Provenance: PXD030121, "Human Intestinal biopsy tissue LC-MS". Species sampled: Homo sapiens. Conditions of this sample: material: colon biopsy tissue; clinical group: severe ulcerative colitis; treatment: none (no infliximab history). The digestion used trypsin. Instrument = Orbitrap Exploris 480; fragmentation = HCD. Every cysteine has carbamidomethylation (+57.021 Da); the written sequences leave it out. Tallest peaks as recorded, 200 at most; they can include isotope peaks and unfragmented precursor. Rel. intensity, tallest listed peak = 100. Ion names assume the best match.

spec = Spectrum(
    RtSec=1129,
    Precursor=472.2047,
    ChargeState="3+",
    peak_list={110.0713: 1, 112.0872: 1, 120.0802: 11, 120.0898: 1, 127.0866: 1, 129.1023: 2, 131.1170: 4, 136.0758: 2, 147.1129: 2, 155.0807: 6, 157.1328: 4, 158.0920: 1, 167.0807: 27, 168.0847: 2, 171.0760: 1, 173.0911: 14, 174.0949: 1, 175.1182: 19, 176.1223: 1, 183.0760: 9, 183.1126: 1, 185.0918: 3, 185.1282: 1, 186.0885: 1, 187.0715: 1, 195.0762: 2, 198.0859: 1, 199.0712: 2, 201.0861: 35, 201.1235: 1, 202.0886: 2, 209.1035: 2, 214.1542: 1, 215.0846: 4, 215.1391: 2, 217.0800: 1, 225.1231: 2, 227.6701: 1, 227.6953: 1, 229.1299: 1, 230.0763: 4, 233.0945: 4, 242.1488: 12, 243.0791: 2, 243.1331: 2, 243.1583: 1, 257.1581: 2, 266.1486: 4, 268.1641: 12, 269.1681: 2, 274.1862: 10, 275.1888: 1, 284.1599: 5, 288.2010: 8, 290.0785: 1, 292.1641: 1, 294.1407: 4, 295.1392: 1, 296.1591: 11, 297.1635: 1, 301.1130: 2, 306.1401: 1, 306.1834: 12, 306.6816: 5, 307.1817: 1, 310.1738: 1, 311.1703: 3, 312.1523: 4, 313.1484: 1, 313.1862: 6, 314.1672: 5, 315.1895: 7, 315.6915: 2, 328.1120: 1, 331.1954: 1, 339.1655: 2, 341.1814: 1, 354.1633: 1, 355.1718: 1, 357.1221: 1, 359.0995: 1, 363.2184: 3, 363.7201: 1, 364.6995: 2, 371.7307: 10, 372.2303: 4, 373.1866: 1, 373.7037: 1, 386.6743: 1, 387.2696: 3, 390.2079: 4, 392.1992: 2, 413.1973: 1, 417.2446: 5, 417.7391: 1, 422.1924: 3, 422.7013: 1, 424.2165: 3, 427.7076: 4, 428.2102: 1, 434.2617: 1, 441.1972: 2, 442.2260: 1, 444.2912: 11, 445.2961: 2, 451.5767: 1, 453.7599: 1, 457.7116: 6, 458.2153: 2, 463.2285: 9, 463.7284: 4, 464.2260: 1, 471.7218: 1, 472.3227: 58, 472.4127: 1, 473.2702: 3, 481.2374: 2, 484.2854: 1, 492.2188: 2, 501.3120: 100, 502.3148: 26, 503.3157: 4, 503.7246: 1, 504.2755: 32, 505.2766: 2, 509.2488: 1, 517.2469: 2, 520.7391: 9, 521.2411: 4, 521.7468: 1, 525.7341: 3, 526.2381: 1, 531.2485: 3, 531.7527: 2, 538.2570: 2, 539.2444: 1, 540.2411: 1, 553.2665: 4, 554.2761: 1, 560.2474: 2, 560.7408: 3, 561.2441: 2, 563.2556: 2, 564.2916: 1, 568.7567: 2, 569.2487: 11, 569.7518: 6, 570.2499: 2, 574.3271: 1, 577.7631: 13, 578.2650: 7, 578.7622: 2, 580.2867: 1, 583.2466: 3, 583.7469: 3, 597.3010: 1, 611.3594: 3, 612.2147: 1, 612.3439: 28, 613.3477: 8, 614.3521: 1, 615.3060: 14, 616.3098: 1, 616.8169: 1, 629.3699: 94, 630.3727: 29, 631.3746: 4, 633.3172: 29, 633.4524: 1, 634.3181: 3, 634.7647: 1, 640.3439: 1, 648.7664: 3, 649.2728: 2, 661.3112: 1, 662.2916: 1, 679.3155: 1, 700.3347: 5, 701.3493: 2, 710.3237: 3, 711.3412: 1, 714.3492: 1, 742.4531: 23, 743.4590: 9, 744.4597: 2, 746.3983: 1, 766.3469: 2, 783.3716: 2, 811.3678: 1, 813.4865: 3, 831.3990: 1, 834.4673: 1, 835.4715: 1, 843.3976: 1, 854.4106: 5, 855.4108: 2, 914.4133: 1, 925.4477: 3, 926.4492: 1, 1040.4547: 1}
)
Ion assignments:
  112.0872 R-17 immonium
  120.0802 F immonium
  136.0758 Y immonium
  158.0920 y1-17
  175.1182 y1
  176.1223 y1 iso1
  233.0945 a2
  243.0791 b2-18
  357.1221 b3-18
  373.1866 y3-17
  390.2079 y3
  427.7076 y7^2
  428.2102 y7^2 iso1
  463.2285 y8^2
  463.7284 y8^2 iso1
  464.2260 y8^2 iso2
  520.7391 y9^2
  521.2411 y9^2 iso1
  521.7468 y9^2 iso2
  553.2665 y4
  568.7567 y10-18^2
  569.2487 y10-17^2
  569.7518 y10-17^2 iso1
  570.2499 y10-17^2 iso2
  577.7631 y10^2
  578.2650 y10^2 iso1
  578.7622 y10^2 iso2
  634.7647 y11-17^2
  700.3347 y5
  766.3469 y6-17
  783.3716 y6
  854.4106 y7
  855.4108 y7 iso1
  925.4477 y8
  926.4492 y8 iso1
Call: EMNDAAT[Dehydrated]FYTNR (0.40); anything else (0.60)
Precursor neutral mass: 1413.592 Da